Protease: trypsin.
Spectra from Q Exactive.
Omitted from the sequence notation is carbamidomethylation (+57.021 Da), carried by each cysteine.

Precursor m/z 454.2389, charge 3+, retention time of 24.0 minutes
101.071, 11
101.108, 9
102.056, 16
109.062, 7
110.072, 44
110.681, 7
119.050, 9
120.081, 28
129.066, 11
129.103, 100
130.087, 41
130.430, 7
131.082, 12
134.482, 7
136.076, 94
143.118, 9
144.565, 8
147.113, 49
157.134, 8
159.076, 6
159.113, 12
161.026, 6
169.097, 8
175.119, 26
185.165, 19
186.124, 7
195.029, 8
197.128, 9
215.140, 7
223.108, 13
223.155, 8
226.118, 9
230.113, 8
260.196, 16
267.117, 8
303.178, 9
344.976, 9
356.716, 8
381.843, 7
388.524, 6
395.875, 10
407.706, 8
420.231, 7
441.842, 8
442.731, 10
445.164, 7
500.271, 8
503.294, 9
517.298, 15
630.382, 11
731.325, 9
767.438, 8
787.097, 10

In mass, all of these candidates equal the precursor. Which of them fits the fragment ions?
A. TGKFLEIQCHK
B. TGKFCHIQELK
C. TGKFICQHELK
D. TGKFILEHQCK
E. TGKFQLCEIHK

Candidate B. Ion matches (b and y): 2 for A, 7 for B, 3 for C, 2 for D and 2 for E.

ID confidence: 0.99
Peaks accounted for: {"imm. Q": 101.071, "imm. K": 101.108, "imm. E": 102.056, "imm. H": 110.072, "imm. F": 120.081, "y1-H2O": 129.103, "y1-NH3": 130.087, "a2": 131.082, "y1": 147.113, "b2": 159.076, "y2": 260.196, "int(FCH)": 445.164, "y4-NH3": 500.271, "y4": 517.298, "y5": 630.382, "b6": 731.325, "y6": 767.438}